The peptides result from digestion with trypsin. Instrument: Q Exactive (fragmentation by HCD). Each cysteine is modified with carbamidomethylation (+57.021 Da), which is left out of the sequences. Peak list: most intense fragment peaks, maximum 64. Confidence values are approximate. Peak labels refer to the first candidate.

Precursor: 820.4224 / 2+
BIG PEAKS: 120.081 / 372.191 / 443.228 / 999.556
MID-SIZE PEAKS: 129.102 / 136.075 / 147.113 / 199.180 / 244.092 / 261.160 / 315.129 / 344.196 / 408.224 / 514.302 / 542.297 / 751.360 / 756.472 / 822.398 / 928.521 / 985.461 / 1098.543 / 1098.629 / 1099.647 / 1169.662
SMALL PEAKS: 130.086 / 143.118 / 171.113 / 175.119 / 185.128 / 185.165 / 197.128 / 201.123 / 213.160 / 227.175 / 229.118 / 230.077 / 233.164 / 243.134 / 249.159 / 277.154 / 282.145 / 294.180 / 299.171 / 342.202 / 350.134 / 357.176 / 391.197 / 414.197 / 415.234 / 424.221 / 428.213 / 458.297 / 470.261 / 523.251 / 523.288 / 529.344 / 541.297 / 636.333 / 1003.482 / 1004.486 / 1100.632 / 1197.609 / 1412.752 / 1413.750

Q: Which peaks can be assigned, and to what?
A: 147.113 -> y1; 294.180 -> y2; 408.224 -> y3; 523.251 -> y4; 636.333 -> y5; 751.360 -> y6; 822.398 -> y7; 985.461 -> y8; 1098.543 -> y9; 1197.609 -> y10; 372.191 -> b3; 443.228 -> b4; 542.297 -> b5; 129.102 -> y1-H2O; 130.086 -> y1-NH3; 277.154 -> y2-NH3; 391.197 -> y3-NH3; 197.128 -> a2; 344.196 -> a3; 415.234 -> a4; 514.302 -> a5; 143.118 -> int AV-CO; 171.113 -> int AV; 185.165 -> int VI-CO; 201.123 -> int DL-CO; 213.160 -> int VI; 229.118 -> int DL; 230.077 -> int DN; 233.164 -> int LF-CO; 261.160 -> int LF; 350.134 -> int YAD; 120.081 -> imm. F; 136.075 -> imm. Y

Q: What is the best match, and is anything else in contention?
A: (-17.03)-QLFAVIYADLDNFK
Probability correct: 0.99
Probably co-isolated: LLDQAVAGDNIGALLR, 2+, precursor 819.96. Ions: 175.119 -> y1; 227.175 -> b2; 342.202 -> b3; 470.261 -> b4; 529.344 -> y5; 541.297 -> b5; 756.472 -> y7; 928.521 -> y9; 999.556 -> y10; 1098.629 -> y11; 1169.662 -> y12; 1412.752 -> y14